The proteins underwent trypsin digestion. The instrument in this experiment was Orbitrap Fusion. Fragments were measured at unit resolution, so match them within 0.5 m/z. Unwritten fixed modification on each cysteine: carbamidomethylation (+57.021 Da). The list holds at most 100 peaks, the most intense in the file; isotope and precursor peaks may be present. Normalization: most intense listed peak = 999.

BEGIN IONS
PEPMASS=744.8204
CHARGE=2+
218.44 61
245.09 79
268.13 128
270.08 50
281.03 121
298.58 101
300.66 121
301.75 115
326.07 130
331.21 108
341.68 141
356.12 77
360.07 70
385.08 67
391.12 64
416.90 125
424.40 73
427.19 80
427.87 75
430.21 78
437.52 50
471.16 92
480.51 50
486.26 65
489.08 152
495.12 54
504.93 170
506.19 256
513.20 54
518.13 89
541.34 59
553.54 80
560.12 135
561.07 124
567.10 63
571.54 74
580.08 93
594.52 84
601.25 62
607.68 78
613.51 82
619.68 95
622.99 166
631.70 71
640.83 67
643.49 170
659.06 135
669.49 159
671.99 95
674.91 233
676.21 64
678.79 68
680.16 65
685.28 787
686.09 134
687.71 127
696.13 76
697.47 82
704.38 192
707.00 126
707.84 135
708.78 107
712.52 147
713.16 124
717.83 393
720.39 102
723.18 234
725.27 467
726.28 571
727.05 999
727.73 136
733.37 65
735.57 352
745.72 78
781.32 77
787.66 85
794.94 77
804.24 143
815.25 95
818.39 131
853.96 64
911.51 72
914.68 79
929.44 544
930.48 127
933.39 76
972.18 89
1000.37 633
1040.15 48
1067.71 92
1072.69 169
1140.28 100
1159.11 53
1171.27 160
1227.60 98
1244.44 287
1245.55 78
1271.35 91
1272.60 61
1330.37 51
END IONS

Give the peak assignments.
331.21 is y3+ +IAK; 685.28 is y7+; 929.44 is y9+ +DE; 1000.37 is y10+ +A; 1244.44 is y12+ +DE; 622.99 is y12++; 245.09 is b2+ +DE; 360.07 is b3+ +D; 489.08 is b4+ +E; 560.12 is b5+ +A; 804.24 is b7+ +DE; 972.18 is b9+ +PA; 1271.35 is b12+ +GEI; 1140.28 is b11-H2O+; 735.57 is prec-H2O++; 686.09 is y7+ isotope; 930.48 is y9+ isotope; 1245.55 is y12+ isotope

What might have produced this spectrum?
DEDEADEPAGEIAK (high, 99%)

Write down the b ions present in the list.
b2, b3, b4, b5, b7, b9 and b12.

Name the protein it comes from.
Calnexin (KP509_17G045700, A0A8T2SXH7), residues 507 to 520.

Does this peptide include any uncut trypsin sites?
Zero.